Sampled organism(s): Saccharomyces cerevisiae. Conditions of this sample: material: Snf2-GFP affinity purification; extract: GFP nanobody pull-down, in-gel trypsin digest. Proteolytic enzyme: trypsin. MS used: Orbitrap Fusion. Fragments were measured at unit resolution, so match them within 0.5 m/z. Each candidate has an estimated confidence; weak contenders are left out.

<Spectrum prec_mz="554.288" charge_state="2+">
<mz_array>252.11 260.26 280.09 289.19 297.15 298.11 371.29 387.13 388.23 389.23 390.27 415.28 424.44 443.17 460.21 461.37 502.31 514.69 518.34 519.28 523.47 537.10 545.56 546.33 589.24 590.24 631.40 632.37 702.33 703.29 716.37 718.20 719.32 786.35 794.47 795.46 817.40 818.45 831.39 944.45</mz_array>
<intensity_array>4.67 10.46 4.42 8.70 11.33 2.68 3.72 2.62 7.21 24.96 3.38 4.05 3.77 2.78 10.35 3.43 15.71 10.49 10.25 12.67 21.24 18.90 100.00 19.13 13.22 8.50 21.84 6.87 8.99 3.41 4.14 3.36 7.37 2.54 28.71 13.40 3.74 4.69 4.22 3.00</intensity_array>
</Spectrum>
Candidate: (+57.02)-QQYEIELK
Certainty: 0.65
Annotated peaks: 260.26 [y2] | 389.23 [y3] | 502.31 [y4] | 631.40 [y5] | 794.47 [y6] | 719.32 [b5] | 371.29 [y3-H2O] | 297.15 [b2-NH3] | 460.21 [b3-NH3] | 589.24 [b4-NH3] | 702.33 [b5-NH3] | 831.39 [b6-NH3] | 944.45 [b7-NH3] | 545.56 [parent-H2O²⁺] | 390.27 [y3+i] | 461.37 [b3-NH3+i] | 632.37 [y5+i] | 703.29 [b5-NH3+i] | 795.46 [y6+i]